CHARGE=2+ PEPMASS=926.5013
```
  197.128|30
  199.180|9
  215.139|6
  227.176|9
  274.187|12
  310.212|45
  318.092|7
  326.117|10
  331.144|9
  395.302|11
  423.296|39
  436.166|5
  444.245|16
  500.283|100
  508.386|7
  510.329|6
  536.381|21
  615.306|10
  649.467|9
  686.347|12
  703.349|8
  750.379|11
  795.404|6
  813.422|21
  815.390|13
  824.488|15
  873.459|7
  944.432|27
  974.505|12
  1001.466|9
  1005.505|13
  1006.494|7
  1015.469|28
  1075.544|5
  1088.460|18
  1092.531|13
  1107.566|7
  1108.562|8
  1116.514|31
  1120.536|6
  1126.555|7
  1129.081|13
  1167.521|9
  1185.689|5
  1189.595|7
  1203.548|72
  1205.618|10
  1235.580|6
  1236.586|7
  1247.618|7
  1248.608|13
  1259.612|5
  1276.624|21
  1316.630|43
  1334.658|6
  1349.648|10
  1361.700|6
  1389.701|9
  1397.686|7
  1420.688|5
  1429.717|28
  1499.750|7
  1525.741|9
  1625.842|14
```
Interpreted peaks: 274.187 -> y2 | 500.283 -> y4 | 615.306 -> y5 | 686.347 -> y6 | 815.390 -> y7 | 944.432 -> y8 | 1015.469 -> y9 | 1116.514 -> y10 | 1203.548 -> y11 | 1316.630 -> y12 | 1429.717 -> y13 | 1625.842 -> y15 | 813.422 -> y15²⁺ | 227.176 -> b2 | 423.296 -> b4 | 536.381 -> b5 | 649.467 -> b6 | 199.180 -> a2 | 395.302 -> a4 | 508.386 -> a5 | 197.128 -> internal-PV | 310.212 -> internal-LPV | 510.329 -> internal-PVLLS
Interpretation: LLPVLLSTAQ(deam)EADPEVR
Reliability: firm
Other candidates: none
Chemical formula: C82H138N20O28 | Precursor mass error: -5.9 ppm | From protein: Importin-4 (IPO4, Q8TEX9) | Residues: 900-916

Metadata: Source organism: Homo sapiens. Sample details: run type: fraction series; material: cell lysate tryptic digest; method: 2D SCX-RP UHPLC-MS/MS, long gradients; fraction: SCX 20 mM salt step. For digestion, trypsin was used. Precursors were fragmented using HCD.